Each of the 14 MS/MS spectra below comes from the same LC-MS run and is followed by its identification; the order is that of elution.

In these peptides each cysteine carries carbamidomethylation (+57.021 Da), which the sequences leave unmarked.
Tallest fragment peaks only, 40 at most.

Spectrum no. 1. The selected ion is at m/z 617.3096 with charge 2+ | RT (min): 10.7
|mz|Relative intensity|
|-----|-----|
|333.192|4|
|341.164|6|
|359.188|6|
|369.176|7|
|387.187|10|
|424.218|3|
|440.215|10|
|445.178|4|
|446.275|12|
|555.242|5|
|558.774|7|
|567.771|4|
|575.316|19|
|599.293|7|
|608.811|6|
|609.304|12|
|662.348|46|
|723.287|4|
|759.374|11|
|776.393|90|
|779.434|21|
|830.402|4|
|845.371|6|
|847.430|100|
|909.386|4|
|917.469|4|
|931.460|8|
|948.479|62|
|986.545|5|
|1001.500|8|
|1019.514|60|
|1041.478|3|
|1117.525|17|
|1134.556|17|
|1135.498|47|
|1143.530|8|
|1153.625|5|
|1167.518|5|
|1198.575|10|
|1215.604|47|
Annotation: 333.192 (y3), 369.176 (b4-H2O), 387.187 (b4), 424.218 (y8^2+), 440.215 (b5-H2O), 446.275 (y4), 555.242 (b6-NH3), 558.774 (y11-H2O^2+), 567.771 (y11^2+), 575.316 (y5), 662.348 (y6), 776.393 (y7), 830.402 (y8-NH3), 847.430 (y8), 931.460 (y9-NH3), 948.479 (y9), 1001.500 (y10-H2O), 1019.514 (y10), 1041.478 (b11-H2O), 1117.525 (y11-NH3)
Best hit: VDATANSELASR [99%]
Share of listed intensity explained: 67% | Bonds covered: 9 of 11

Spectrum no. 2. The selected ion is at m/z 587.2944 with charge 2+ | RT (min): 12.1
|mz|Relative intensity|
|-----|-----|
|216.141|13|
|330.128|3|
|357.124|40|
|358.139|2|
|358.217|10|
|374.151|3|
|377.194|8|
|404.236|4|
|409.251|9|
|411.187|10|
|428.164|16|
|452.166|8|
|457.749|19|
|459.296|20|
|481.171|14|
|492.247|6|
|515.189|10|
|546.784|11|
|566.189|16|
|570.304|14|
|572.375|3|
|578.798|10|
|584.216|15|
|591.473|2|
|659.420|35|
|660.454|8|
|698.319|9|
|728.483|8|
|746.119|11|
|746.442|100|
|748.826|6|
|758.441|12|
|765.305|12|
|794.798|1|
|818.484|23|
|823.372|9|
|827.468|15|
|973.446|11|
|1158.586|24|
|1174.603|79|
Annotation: 357.124 (b3), 428.164 (b4), 457.749 (y9-NH3^2+), 459.296 (y4), 515.189 (b5), 572.375 (y5), 578.798 (precursor-NH3^2+), 584.216 (b6-H2O), 659.420 (y6), 746.442 (y7)
Best hit: [Gln->pyro-Glu]-QMNASSISKPK [90%]
Share of listed intensity explained: 43% | Bonds covered: 5 of 10

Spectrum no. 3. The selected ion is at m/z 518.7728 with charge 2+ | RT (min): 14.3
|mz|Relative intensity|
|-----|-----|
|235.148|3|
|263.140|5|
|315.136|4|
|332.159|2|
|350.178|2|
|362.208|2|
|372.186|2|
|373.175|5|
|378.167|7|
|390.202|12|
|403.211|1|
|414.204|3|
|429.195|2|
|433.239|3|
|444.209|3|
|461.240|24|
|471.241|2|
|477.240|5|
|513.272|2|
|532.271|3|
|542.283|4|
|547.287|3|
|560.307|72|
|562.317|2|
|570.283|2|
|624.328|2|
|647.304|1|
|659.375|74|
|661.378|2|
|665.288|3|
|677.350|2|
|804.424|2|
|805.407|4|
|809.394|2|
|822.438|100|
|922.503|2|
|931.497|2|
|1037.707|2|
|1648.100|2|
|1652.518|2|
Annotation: 263.140 (int. VY), 350.178 (a3), 362.208 (int. VYV), 372.186 (y3-H2O), 373.175 (y3-NH3), 378.167 (b3), 390.202 (y3), 403.211 (y7-NH3^2+), 414.204 (int. VANE), 444.209 (y4-NH3), 461.240 (y4), 477.240 (b4), 560.307 (y5), 659.375 (y6), 804.424 (y7-H2O), 805.407 (y7-NH3), 822.438 (y7)
Best hit: DVYVVANEK [99%]
Share of listed intensity explained: 86% | Bonds covered: 5 of 8

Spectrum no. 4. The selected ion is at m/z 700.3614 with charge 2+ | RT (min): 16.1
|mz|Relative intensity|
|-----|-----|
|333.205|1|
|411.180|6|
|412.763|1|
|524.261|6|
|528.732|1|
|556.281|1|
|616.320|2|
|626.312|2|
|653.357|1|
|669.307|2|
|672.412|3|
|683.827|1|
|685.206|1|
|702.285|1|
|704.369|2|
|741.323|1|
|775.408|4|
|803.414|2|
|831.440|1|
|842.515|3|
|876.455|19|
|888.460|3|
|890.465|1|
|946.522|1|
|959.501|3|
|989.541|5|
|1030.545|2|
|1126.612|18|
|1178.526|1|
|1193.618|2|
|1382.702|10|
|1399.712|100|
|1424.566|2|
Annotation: 411.180 (b3), 524.261 (b4), 704.369 (y7), 775.408 (y8), 876.455 (y9), 989.541 (y10), 1126.612 (y11), 1399.712 (precursor)
Best hit: SWHITASNAVTGR [90%]
Share of listed intensity explained: 76% | Bonds covered: 5 of 12

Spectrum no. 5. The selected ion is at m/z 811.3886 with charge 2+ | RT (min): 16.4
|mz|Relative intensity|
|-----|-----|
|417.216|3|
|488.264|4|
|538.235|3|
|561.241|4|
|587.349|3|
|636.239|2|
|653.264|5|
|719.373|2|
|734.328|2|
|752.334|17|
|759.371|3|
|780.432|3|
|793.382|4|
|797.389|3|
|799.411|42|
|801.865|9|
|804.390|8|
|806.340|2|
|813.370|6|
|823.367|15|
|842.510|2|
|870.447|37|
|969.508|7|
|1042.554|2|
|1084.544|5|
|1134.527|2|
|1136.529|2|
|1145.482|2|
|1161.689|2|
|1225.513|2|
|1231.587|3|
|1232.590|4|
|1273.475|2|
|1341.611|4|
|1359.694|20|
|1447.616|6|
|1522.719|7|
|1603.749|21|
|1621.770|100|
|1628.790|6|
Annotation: 417.216 (y4), 488.264 (y5), 538.235 (b4), 636.239 (b5-NH3), 653.264 (b5), 734.328 (b6-H2O), 752.334 (b6), 759.371 (b7-CH4SO), 799.411 (y8), 806.340 (b7-NH3), 823.367 (b7), 870.447 (y9), 969.508 (y10), 1084.544 (y11), 1134.527 (b10), 1231.587 (y12), 1232.590 (y12 isotope), 1341.611 (y13-H2O), 1522.719 (y14), 1621.770 (precursor)
Best hit: VYQM[Oxidation]DVAPDVAGANR [99%]
Share of listed intensity explained: 71% | Bonds covered: 8 of 14

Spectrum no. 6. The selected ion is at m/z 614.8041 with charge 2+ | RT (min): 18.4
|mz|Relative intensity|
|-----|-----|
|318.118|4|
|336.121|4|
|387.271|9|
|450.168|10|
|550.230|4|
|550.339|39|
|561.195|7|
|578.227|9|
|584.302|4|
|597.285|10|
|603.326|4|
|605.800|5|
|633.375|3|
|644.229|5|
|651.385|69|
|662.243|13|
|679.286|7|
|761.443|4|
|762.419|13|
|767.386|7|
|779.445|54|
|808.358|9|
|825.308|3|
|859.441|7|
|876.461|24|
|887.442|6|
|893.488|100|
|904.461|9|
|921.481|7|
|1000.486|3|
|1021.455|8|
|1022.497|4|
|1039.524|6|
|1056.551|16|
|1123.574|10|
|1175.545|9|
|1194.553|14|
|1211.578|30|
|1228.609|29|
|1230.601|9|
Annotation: 336.121 (b3), 387.271 (y3), 450.168 (b4), 550.230 (a5), 550.339 (y4), 561.195 (b5-NH3), 578.227 (b5), 605.800 (precursor-H2O^2+), 633.375 (y5-H2O), 651.385 (y5), 662.243 (b6-NH3), 761.443 (y6-H2O), 762.419 (y6-NH3), 779.445 (y6), 825.308 (b7-NH3), 876.461 (y7-NH3), 893.488 (y7), 1039.524 (y8-NH3), 1056.551 (y8), 1228.609 (precursor)
Best hit: DGYNQTYIVR [99%]
Share of listed intensity explained: 72% | Bonds covered: 6 of 9

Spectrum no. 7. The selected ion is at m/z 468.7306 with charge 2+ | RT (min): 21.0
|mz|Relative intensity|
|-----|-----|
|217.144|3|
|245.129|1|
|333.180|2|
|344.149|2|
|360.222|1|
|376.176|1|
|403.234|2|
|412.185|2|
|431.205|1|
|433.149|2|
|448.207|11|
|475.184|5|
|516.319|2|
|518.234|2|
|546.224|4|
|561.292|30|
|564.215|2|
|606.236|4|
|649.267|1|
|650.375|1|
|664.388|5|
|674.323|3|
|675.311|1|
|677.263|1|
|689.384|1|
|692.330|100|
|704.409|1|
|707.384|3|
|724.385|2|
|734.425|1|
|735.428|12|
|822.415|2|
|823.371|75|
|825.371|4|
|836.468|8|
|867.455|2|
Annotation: 245.129 (b2), 333.180 (y3), 344.149 (int. LDD), 376.176 (b3), 412.185 (y7^2+), 448.207 (y4), 561.292 (y5), 674.323 (y6-H2O), 675.311 (y6-NH3), 692.330 (y6), 823.371 (y7)
Best hit: IMMLDDAK [99%]
Share of listed intensity explained: 75% | Bonds covered: 5 of 7

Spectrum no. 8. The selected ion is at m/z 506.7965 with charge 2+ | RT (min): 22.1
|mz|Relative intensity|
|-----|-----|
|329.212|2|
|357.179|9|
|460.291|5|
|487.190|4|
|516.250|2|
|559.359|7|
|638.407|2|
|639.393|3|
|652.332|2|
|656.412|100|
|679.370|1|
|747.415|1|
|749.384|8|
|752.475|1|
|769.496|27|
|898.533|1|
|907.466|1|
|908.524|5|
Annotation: 357.179 (b3), 460.291 (y4), 559.359 (y5), 638.407 (y6-H2O), 656.412 (y6), 752.475 (y7-NH3), 769.496 (y7), 898.533 (y8)
Best hit: NELPVATLR [99%]
Share of listed intensity explained: 83% | Bonds covered: 5 of 8

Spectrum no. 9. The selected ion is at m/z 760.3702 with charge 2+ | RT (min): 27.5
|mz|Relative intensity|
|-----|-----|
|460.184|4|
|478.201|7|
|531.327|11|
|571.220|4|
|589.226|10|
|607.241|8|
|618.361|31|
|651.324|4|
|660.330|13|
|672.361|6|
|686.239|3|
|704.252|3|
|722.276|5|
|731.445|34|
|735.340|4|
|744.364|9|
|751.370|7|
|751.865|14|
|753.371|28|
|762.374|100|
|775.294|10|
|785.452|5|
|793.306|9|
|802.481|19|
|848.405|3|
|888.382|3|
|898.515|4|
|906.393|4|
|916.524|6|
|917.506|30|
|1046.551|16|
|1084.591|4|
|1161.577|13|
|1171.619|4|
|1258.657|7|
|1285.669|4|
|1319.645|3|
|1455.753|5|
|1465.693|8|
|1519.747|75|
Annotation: 672.361 (y6), 751.370 (precursor-H2O^2+), 751.865 (precursor-NH3^2+), 785.452 (y7), 898.515 (y8), 1084.591 (y10), 1171.619 (y11), 1258.657 (y12)
Best hit: M[Oxidation]NSSGELLDIEAPK [90%]
Share of listed intensity explained: 10% | Bonds covered: 6 of 13

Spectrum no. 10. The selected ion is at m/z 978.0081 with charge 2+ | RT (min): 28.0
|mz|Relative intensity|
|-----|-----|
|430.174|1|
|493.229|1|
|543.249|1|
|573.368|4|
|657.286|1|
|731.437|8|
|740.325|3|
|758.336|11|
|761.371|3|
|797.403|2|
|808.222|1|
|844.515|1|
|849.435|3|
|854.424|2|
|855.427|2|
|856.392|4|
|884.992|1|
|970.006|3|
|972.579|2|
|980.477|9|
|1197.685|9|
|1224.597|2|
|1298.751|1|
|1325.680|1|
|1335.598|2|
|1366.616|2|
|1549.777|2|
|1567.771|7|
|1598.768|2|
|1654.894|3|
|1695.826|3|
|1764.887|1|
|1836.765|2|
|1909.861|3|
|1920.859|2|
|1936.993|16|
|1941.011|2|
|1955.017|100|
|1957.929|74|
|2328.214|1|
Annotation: 543.249 (b5), 573.368 (y5), 657.286 (b6), 731.437 (y7), 740.325 (b7-H2O), 758.336 (b7), 844.515 (y8), 972.579 (y9), 1197.685 (y11), 1224.597 (b11), 1298.751 (y12), 1695.826 (b16), 1955.017 (precursor)
Best hit: IQDADNTPQQIGTLEAIK [90%]
Share of listed intensity explained: 49% | Bonds covered: 8 of 17

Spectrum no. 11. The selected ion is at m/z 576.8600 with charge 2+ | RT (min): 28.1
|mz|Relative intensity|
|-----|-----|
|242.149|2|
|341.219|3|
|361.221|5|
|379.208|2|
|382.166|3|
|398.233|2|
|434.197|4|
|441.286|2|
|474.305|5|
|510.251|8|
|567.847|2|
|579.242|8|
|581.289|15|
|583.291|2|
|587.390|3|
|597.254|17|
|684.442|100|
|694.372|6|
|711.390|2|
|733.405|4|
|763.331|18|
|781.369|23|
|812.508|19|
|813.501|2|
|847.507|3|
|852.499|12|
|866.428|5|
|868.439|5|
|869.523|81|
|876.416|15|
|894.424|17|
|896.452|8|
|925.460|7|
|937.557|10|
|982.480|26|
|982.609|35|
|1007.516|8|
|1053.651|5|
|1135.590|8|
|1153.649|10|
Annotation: 242.149 (int. AIG), 341.219 (b4), 361.221 (y3), 474.305 (y4), 587.390 (y5), 684.442 (y6), 812.508 (y7), 852.499 (y8-NH3), 869.523 (y8), 982.609 (y9), 1053.651 (y10)
Best hit: VAIGQPIISVR [99%]
Share of listed intensity explained: 53% | Bonds covered: 8 of 10

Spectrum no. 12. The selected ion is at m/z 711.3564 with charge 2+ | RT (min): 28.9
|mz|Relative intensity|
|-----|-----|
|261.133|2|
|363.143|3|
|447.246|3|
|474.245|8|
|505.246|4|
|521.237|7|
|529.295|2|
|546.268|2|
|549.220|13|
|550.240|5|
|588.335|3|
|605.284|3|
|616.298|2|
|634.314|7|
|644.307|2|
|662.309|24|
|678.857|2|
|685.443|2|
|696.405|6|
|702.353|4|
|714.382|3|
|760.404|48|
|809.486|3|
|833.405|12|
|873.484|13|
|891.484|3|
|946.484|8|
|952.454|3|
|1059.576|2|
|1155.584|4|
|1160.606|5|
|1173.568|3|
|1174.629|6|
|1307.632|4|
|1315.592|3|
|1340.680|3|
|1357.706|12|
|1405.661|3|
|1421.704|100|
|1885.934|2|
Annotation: 363.143 (b4), 549.220 (b5), 634.314 (a6), 662.309 (b6), 696.405 (y7-CH4SO), 702.353 (precursor-H2O^2+), 760.404 (y7), 809.486 (y8-CH4SO), 873.484 (y8), 1059.576 (y9), 1421.704 (precursor)
Best hit: [Gln->pyro-Glu]-QHGGWLPLAAM[Oxidation]NK [90%]
Share of listed intensity explained: 65% | Bonds covered: 3 of 12

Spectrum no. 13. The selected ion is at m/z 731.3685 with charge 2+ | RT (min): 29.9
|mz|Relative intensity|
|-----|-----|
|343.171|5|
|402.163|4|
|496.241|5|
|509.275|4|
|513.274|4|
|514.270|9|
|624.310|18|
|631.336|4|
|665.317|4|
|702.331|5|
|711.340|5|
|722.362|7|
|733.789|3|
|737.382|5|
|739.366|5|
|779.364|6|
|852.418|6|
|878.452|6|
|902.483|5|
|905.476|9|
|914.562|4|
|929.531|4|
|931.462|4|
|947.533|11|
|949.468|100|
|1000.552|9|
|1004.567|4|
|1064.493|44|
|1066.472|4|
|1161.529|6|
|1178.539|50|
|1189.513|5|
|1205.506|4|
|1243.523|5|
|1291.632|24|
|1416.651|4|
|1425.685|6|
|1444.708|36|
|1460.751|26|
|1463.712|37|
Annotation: 496.241 (b5-NH3), 509.275 (y4), 513.274 (b5), 624.310 (y5), 722.362 (precursor-H2O^2+), 737.382 (y6), 852.418 (y7), 931.462 (y8-H2O), 949.468 (y8), 1064.493 (y9), 1161.529 (y10-NH3), 1178.539 (y10), 1291.632 (y11)
Best hit: GLINDPDLDQSFK [99%]
Share of listed intensity explained: 55% | Bonds covered: 8 of 12

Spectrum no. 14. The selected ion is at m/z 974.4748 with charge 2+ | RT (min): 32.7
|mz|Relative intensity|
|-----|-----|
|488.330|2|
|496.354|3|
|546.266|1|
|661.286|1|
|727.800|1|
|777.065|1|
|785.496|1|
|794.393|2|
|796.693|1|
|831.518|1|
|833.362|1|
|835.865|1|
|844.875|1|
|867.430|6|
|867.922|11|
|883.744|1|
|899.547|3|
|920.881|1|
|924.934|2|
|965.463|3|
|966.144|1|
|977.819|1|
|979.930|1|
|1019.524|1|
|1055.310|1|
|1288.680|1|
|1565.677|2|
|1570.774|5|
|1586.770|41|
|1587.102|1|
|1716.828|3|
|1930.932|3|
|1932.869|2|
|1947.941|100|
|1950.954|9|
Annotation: 546.266 (b5), 661.286 (b6), 785.496 (y7), 867.430 (y16^2+), 899.547 (y8), 924.934 (y17^2+), 965.463 (precursor-H2O^2+), 1586.770 (y15), 1716.828 (y16-NH3), 1947.941 (precursor)
Best hit: VDFPSDGDSENNALNLIK [90%]
Share of listed intensity explained: 74% | Bonds covered: 7 of 17

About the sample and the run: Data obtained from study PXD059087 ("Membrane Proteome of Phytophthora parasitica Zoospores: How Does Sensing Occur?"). Organism(s): Phytophthora nicotianae. The study asks which membrane proteins of Phytophthora parasitica zoospores could mediate environmental sensing, and whether they are polarized between flagella and cell body. Flagella and cell bodies were separated by vortexing, enriched for membrane proteins, gel-fractionated into bands and analysed by label-free LC-MS/MS in four biological replicates per fraction. Sample conditions: material: zoospore flagella membrane fraction; time: zoospore stage; medium: V8 liquid medium, then 2% water agar for 7 days, zoospores released in water; extract: membrane-enriched (Mem-PER), SDS-PAGE gel band in-gel tryptic digest. Protein cleavage by trypsin. The measurements were made on timsTOF Pro.